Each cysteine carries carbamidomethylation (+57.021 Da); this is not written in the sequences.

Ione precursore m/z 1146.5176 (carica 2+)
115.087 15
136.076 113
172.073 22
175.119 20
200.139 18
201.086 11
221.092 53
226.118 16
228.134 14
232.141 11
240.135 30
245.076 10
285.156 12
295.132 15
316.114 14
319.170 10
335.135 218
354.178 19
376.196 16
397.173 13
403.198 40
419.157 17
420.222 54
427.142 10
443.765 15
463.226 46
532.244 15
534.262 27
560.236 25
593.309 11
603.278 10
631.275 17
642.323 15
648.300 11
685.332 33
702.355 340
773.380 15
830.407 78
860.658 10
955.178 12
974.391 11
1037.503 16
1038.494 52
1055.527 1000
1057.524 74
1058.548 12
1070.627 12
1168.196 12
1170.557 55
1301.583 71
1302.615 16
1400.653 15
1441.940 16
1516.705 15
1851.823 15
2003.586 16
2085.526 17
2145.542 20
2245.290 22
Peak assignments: 136.076 Y immonium; 172.073 GN internal; 175.119 y1; 200.139 NI-CO internal; 201.086 EA internal; 221.092 b2; 226.118 PQ internal; 228.134 NI internal; 232.141 y2; 240.135 APA internal; 245.076 ED internal; 285.156 GNI internal; 316.114 AED internal; 319.170 y3; 335.135 b3; 354.178 PQGA internal; 376.196 y4; 463.226 y5; 534.262 y6; 560.236 b5-NH3; 631.275 b6-NH3; 648.300 b6; 685.332 y8-NH3; 702.355 y8; 773.380 y9; 830.407 y10; 974.391 b9-NH3; 1037.503 y12-H2O; 1038.494 y12-NH3; 1055.527 y12; 1170.557 y13; 1301.583 y14; 1400.653 y15
Suggested sequence: YGNIEAEDVMDPQGAPAASGSGR
Estimated probability: 0.99
Theoretical neutral mass: 2291.0124 Da; Bonds covered: 16 of 22

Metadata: Recorded for this sample: material: cell pellet. The digestion used trypsin. The instrument in this experiment was Q Exactive.